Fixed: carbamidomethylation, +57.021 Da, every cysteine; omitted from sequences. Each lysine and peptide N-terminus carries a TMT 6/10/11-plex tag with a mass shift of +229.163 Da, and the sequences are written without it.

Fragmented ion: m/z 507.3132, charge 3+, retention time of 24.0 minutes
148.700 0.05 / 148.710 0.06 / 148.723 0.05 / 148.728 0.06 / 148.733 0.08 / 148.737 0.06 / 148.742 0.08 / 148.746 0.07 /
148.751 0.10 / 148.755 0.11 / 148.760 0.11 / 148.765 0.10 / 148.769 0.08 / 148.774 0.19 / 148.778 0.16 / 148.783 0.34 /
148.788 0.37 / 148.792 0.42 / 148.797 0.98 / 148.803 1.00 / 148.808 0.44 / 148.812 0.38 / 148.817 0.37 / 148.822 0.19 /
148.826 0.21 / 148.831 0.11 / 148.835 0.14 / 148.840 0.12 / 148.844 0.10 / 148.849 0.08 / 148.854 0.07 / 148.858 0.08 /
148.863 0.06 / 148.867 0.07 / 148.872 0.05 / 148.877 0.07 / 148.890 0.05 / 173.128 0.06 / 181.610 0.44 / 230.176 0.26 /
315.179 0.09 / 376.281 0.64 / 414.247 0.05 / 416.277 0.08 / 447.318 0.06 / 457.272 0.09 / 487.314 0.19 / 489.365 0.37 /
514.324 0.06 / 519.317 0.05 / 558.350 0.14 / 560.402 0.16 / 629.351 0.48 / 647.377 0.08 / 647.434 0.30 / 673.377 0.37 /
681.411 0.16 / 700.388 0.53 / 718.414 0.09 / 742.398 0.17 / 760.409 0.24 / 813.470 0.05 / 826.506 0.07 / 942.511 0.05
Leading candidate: SVAADSLSAIK 0.99
Elemental formula: C61[13C]8H120N14[15N]2O21 | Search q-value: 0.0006 | From protein: Formate acetyltransferase 1 (pflB, P09373) | Organism: Escherichia coli
Fragment assignments: y1 376.28, y2 489.37, b5 673.38, y4 647.43, b6 760.41, b3 487.31, b6-H2O 742.40, y3 560.40, b4 558.35, b2 416.28, b8-H2O 942.51

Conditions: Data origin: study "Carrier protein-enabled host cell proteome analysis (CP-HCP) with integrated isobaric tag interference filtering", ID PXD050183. The sample was taken from Escherichia coli. The study tests how a high-abundance recombinant protein (BSA) interferes with quantification of E. coli host cell proteins in TMT-multiplexed carrier-proteome experiments. It compares MS2 and MS3 (SPS with real-time search) acquisition methods and introduces an interference detection channel to flag co-isolation and co-fragmentation. Recorded for this sample: strain: DH5-alpha; material: cell lysate digest; medium: LB broth. Protein cleavage by trypsin. Spectra were recorded on Orbitrap Fusion using HCD fragmentation.